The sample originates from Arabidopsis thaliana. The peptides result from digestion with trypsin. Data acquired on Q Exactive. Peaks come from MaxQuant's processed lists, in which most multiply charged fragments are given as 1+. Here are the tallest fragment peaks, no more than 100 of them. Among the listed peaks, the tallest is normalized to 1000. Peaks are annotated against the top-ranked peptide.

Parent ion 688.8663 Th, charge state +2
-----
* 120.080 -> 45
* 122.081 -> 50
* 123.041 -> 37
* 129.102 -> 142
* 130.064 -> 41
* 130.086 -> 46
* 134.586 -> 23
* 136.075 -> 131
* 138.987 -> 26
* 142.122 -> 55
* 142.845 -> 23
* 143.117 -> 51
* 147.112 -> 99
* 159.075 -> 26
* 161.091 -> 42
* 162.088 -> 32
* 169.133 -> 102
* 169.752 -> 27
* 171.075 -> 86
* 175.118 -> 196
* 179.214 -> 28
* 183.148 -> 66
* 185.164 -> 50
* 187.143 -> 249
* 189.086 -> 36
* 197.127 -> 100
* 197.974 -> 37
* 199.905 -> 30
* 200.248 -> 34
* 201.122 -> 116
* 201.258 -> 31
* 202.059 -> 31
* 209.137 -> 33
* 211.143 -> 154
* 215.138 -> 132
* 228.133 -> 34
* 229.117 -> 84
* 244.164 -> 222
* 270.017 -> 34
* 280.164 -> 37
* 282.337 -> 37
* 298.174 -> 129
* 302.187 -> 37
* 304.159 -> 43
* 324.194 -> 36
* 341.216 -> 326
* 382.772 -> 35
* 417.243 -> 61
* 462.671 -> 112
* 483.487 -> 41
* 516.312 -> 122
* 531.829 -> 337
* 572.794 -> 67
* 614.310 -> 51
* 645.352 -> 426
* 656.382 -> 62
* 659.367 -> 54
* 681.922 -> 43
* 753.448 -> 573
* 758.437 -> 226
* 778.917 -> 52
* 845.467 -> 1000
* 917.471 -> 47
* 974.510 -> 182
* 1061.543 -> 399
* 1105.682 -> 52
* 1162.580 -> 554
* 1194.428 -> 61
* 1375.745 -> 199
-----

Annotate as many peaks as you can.
- 845.467: y7
- 1162.580: y10
- 645.352: y5
- 1061.543: y9
- 187.143: a2
- 758.437: y6
- 175.118: y1
- 974.510: y8
- 215.138: b2
- 298.174: b3-H2O
- 516.312: y4
- 201.122: internal-SI
- 197.127: b2-H2O
- 171.075: internal-TS-H2O
- 229.117: internal-EV
- 572.794: y10-H2O++
- 417.243: y3
- 304.159: y2
- 161.091: internal-TS-CO
- 189.086: internal-TS

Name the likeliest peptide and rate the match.
LTTSESIEVLER
Conf.: 99%
Other possibilities: none

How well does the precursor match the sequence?
m/z (calc) = 688.8670; error = -1.0 ppm.